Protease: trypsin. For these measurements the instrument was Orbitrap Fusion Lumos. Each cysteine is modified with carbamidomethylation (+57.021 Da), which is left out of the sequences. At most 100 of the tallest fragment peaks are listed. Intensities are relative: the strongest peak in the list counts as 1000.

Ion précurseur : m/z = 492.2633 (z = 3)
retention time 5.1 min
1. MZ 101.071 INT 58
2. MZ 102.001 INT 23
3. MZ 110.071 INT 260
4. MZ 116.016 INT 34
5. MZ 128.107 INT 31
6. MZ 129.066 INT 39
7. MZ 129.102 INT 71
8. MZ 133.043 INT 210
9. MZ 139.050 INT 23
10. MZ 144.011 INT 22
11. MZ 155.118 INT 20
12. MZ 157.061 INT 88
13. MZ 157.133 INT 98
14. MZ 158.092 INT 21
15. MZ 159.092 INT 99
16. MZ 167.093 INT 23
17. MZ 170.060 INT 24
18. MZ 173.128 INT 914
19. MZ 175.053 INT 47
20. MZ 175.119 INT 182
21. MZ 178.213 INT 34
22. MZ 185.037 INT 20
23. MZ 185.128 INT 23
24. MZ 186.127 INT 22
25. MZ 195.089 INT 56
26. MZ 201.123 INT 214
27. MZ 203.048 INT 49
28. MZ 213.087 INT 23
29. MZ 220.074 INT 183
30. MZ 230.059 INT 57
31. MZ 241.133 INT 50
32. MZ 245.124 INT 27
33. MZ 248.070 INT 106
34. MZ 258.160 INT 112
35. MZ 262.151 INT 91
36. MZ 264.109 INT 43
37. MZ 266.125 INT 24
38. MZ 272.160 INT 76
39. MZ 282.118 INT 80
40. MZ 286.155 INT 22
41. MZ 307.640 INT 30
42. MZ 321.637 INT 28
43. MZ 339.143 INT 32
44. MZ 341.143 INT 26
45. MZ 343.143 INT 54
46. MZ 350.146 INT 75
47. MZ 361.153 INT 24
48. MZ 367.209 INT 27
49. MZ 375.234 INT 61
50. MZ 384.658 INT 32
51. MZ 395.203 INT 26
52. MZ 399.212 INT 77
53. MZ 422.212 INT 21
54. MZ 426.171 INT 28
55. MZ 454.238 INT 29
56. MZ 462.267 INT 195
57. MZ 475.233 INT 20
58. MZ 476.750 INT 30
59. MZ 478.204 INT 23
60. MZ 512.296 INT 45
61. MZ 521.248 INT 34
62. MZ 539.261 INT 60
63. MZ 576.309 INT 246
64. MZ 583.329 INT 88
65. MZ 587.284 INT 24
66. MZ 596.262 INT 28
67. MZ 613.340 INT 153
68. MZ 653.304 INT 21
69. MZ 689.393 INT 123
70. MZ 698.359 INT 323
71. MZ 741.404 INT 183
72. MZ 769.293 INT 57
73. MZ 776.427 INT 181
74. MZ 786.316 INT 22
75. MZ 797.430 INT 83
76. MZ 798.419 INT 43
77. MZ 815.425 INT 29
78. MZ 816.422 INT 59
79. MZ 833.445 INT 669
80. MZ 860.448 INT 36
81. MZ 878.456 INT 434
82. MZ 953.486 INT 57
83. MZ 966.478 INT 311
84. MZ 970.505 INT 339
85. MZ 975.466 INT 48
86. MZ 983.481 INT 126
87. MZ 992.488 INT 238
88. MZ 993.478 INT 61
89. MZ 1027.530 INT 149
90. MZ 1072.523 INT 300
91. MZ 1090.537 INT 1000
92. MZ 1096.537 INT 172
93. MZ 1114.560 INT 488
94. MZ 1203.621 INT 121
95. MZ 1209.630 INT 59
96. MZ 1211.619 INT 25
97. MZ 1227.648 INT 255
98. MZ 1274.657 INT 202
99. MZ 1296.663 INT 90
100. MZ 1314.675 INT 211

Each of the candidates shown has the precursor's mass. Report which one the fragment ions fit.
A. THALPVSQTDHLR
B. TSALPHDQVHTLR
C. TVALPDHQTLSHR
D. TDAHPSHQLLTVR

C
Match counts for b and y ions: 2 for A, 2 for B, 12 for C and 2 for D.

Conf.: 0.98
Annotation:
  175.119 y1
  399.212 y3
  512.296 y4
  613.340 y5
  741.404 y6
  878.456 y7
  993.478 y8
  1090.537 y9
  1203.621 y10
  1274.657 y11
  201.123 b2
  272.160 b3
  158.092 y1-NH3
  860.448 y7-H2O
  975.466 y8-H2O
  1072.523 y9-H2O
  173.128 a2
  350.146 int PDH
  478.204 int PDHQ
  101.071 Imm-Q
  110.071 Imm-H